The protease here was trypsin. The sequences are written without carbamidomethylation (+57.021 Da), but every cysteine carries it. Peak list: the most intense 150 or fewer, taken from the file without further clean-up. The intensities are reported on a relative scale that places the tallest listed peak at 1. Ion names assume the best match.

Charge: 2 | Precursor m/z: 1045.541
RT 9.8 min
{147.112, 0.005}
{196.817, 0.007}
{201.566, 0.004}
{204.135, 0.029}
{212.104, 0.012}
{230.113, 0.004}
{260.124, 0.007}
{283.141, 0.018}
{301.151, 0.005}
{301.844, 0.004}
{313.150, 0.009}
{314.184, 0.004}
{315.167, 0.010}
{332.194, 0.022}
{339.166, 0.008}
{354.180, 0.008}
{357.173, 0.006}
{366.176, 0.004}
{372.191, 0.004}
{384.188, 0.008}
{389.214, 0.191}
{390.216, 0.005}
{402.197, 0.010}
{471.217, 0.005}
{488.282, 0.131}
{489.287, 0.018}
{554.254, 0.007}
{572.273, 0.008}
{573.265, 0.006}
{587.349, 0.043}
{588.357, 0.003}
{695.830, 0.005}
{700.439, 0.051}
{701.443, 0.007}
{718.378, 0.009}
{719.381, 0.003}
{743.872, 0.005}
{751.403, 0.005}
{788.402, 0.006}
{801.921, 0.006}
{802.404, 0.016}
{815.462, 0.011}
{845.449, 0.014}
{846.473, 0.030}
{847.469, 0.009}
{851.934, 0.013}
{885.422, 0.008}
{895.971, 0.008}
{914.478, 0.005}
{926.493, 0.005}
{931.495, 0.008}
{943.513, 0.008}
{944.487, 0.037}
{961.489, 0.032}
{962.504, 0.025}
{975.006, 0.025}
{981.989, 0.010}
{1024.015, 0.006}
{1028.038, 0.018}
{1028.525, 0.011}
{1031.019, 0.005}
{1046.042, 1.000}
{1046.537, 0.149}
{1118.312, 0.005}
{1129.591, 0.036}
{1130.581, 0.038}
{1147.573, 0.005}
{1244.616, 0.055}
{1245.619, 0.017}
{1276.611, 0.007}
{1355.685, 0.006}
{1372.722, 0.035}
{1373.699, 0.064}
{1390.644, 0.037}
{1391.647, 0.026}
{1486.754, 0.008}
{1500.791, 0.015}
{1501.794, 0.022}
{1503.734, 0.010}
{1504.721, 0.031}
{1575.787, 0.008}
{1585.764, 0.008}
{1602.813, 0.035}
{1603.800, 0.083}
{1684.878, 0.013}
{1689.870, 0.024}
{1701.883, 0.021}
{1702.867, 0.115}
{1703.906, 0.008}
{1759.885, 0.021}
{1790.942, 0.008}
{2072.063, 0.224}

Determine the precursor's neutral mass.
The neutral mass is 2089.067 Da, from (m/z − 1.00728) × 2.

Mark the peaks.
147.112	y1
204.135	y2
332.194	y3
389.214	y4
488.282	y5
587.349	y6
700.439	y7
815.462	y8
943.513	y9
1129.591	y11
1244.616	y12
1372.722	y13
1500.791	y14
230.113	b3
301.151	b4
402.197	b5
718.378	b8
846.473	b9
961.489	b10
1147.573	b12
1390.644	b14
695.830	b14^2
1503.734	b15
1602.813	b16
1701.883	b17
314.184	y3-H2O
315.167	y3-NH3
372.191	y4-NH3
926.493	y9-NH3
1355.685	y13-NH3
212.104	b3-H2O
283.141	b4-H2O
384.188	b5-H2O
471.217	b6-H2O
572.273	b7-H2O
944.487	b10-NH3
1585.764	b16-NH3
260.124	int. SAT
390.216	y4 isotope
489.287	y5 isotope
588.357	y6 isotope
701.443	y7 isotope
719.381	b8 isotope
847.469	b9 isotope
1245.619	y12 isotope
1391.647	b14 isotope
1501.794	y14 isotope

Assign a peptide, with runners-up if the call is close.
- AASATSTKKDGEQDLVVGQGK, confident, 99%

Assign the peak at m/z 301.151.
You are looking at b4 at m/z 301.151, which corresponds to the first 4 residues (AASA), charge 1+.

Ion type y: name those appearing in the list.
y1, y2, y3, y4, y5, y6, y7, y8, y9, y11, y12, y13 and y14.

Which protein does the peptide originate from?
O-acetylhomoserine aminocarboxypropyltransferase (SMACR_02379, A0A8S8ZSU4), residues 425 to 445.

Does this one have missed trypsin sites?
2, after K8 and K9.